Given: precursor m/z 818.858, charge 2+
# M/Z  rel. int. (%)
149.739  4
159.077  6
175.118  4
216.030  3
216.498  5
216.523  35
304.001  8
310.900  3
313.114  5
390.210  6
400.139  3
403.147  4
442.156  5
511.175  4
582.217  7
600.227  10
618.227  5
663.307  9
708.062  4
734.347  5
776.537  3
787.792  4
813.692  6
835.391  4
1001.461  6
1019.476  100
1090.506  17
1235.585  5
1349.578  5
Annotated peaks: 175.118 = y1+, 390.210 = y3+, 663.307 = y6+, 734.347 = y7+, 835.391 = y8+, 1019.476 = y10+, 1090.506 = y11+, 159.077 = b2+, 403.147 = b4+, 1001.461 = y10-H2O+, 442.156 = b5-H2O+, 600.227 = b7-H2O+
First choice: SAEN[Deamidated]GSAPSTASADQSR (firm, 99%)
PTMs: deamidation on N4; Formula: C62H101N21O31; Bond coverage: 9 of 16; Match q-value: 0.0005; Order not shown by the fragments: S1-A2, E3-N4, G5-S6, P8-S9, S12-D14, Q15-S16

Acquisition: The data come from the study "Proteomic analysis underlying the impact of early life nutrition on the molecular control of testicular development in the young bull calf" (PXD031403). Sample origin: Bos taurus. Conditions of this sample: material: testes parenchyma. Digested with trypsin. MS/MS on Q Exactive, fragmentation by HCD.